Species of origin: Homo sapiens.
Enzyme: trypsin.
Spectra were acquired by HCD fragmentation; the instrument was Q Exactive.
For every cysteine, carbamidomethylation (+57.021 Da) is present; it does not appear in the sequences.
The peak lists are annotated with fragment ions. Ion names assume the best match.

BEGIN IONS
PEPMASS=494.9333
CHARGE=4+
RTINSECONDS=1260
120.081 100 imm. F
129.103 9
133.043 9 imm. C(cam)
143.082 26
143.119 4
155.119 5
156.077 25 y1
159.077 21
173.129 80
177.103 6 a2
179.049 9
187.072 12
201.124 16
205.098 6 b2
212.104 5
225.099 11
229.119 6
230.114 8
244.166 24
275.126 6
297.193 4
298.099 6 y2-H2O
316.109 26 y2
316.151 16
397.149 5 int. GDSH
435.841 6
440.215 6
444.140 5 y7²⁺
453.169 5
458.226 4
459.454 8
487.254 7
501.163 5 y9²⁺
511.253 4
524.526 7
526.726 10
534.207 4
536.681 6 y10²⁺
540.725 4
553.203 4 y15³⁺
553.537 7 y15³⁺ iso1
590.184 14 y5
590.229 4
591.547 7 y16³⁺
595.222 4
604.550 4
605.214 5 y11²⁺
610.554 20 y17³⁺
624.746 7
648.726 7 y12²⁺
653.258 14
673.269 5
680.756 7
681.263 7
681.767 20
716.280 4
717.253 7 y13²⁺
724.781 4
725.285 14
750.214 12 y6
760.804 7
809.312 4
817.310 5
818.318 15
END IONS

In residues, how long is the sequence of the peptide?
Residue count: 18.

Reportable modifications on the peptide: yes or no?
No modifications to list.

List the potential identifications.
FGDSHHSHAGGHCGGCCH, 99%

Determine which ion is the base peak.
The signal at m/z 120.081 is annotated imm. F: the immonium ion of phenylalanine.

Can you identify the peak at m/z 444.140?
m/z 444.140 is y7²⁺: the last 7 residues (HCGGCCH), charge 2+.